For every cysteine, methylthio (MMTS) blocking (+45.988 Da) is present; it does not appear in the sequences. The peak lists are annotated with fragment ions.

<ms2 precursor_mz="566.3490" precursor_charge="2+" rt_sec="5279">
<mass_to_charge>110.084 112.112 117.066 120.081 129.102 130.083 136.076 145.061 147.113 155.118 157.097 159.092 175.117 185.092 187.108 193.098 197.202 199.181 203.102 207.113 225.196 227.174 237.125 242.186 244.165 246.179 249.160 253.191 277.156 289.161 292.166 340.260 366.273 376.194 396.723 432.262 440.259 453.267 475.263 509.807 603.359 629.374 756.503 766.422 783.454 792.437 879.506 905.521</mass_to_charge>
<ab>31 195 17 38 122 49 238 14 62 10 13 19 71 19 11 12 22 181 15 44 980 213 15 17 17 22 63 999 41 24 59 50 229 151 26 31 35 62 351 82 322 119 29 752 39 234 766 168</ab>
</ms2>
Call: no confident match

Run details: Protease for the digest: trypsin. Spectra were acquired on LTQ Orbitrap Elite.